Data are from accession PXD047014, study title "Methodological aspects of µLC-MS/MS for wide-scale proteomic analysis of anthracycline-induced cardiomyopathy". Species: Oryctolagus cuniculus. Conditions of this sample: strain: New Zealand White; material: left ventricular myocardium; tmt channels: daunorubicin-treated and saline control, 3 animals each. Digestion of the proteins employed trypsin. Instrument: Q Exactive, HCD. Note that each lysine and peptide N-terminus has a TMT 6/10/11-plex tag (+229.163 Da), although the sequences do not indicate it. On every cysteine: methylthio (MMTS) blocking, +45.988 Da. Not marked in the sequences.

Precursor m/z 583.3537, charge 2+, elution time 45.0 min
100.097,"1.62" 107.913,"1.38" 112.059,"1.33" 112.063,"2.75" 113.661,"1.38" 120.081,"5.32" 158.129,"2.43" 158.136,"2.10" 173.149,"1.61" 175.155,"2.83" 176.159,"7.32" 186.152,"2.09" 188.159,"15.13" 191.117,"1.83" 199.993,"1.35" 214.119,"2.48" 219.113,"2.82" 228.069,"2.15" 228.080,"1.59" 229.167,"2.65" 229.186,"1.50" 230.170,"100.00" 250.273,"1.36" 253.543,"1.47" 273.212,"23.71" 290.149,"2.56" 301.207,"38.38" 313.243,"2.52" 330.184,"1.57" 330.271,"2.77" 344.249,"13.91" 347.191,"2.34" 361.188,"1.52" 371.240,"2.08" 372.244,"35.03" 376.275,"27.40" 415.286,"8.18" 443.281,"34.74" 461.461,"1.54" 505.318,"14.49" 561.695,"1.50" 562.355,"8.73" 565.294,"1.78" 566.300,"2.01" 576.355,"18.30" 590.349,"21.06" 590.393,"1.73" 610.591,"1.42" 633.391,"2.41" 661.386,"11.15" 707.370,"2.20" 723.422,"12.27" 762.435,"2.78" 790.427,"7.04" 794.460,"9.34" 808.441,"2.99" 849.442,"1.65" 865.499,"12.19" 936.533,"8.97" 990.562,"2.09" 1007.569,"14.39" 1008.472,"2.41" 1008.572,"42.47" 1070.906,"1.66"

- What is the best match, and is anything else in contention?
  1. AAAFAEK | 0.99

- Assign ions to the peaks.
  230.17 = tag ion, 301.21 = b1, 372.24 = b2, 443.28 = b3, 376.28 = y1, 273.21 = a1, 590.35 = b4, 576.36 = y3, 505.32 = y2, 344.25 = a2, 723.42 = y4, 865.50 = y6, 661.39 = b5, 794.46 = y5, 562.36 = a4, 415.29 = a3, 790.43 = b6, 120.08 = imm F, 219.11 = int. AF, 762.44 = a6, 290.15 = int. AAF, 633.39 = a5, 191.12 = int. AF-CO, 361.19 = int. AAFA